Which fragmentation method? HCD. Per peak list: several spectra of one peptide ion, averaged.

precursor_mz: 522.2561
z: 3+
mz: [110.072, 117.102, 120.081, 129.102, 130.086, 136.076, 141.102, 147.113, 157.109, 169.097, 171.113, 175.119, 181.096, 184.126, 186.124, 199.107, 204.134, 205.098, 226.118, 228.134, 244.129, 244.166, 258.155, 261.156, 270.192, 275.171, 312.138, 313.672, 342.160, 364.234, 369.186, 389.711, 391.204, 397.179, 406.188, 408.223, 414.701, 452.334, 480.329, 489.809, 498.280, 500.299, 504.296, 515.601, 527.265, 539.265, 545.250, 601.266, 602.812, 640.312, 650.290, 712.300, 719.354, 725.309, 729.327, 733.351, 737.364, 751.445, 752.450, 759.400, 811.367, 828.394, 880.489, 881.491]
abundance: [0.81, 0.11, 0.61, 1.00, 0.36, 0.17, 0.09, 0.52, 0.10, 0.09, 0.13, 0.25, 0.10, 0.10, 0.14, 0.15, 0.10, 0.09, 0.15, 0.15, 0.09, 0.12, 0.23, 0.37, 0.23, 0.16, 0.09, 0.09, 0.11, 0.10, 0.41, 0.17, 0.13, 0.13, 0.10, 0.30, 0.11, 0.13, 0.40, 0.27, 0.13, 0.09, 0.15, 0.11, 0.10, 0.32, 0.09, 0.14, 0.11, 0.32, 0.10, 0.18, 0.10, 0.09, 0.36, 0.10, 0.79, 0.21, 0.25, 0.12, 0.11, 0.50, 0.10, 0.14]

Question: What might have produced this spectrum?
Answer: VQRNQSDPTMFNK, probability 99%

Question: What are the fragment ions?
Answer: 147.113 y(1), 261.156 y(2), 408.223 y(3), 539.265 y(4), 640.312 y(5), 737.364 y(6), 369.186 y(6)++, 733.351 y(12)++, 228.134 b(2), 498.280 b(4), 313.672 b(5)++, 828.394 b(7), 414.701 b(7)++, 129.102 y(1)-H2O, 130.086 y(1)-NH3, 244.129 y(2)-NH3, 719.354 y(6)-H2O, 811.367 b(7)-NH3, 406.188 b(7)-NH3++, 171.113 internal-PT-CO, 181.096 internal-PT-H2O, 199.107 internal-PT, 527.265 internal-QRNQ, 120.081 imm F

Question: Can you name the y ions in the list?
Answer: y1, y2, y3, y4, y5, y6 and y12.

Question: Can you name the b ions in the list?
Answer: b2, b4, b5 and b7.